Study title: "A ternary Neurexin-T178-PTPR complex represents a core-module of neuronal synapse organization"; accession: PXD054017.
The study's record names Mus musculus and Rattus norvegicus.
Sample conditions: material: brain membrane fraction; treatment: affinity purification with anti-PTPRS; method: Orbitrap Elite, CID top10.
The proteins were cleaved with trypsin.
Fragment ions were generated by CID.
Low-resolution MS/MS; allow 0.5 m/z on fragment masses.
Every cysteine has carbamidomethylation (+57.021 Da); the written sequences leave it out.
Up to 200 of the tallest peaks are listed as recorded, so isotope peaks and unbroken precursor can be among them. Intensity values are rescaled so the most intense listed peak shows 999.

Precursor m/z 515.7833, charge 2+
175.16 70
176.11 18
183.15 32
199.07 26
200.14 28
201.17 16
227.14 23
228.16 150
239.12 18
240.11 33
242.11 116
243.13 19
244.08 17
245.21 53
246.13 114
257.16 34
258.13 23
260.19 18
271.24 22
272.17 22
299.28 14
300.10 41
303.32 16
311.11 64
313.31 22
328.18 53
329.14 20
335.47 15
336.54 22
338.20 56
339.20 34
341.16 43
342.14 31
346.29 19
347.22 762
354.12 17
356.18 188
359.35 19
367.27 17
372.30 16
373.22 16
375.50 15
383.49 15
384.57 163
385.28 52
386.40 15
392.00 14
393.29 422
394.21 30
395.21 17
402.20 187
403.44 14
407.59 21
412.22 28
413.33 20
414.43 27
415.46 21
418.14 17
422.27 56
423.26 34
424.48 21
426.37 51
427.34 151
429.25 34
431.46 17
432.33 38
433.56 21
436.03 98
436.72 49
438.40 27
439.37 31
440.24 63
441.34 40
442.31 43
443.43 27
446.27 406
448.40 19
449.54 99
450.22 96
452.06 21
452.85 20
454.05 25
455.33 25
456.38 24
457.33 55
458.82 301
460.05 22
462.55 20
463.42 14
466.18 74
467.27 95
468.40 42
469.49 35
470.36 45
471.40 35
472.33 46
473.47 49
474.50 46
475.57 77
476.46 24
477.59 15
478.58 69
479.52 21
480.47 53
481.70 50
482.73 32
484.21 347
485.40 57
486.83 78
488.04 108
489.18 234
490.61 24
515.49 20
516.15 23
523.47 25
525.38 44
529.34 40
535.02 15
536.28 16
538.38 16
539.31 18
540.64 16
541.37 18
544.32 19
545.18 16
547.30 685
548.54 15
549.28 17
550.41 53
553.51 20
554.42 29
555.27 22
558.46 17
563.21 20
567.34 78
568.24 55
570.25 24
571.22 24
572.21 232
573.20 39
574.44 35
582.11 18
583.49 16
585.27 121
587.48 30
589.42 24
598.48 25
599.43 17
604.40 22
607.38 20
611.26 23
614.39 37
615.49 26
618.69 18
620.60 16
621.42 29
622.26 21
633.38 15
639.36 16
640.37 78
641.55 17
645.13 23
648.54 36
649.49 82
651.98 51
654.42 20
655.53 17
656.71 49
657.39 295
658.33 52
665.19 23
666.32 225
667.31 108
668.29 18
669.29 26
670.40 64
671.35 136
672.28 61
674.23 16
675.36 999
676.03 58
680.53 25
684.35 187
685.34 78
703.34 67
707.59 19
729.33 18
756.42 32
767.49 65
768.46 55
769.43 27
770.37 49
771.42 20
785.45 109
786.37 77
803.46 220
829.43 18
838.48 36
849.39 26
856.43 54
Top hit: GGLQQTVTAR - 99%
Precursor error: -4.5 ppm; Measured neutral mass: 1029.552 Da; Cleavage: one end was not made by the enzyme; Residues whose order the peaks leave open: none
Interpreted peaks: 175.16: y1 | 200.14: a3 | 228.16: b3 | 246.13: y2 | 328.18: a4 | 347.22: y3 | 356.18: b4 | 402.20: y7^2+ | 446.27: y4 | 458.82: y8^2+ | 466.18: b5-18 | 467.27: b5-17 | 484.21: b5 | 485.40: b5 isotope | 529.34: y5-18 | 547.30: y5 | 585.27: b6 | 657.39: y6-18 | 666.32: b7-18 | 675.36: y6 | 684.35: b7 | 685.34: b7 isotope | 785.45: b8 | 803.46: y7 | 856.43: b9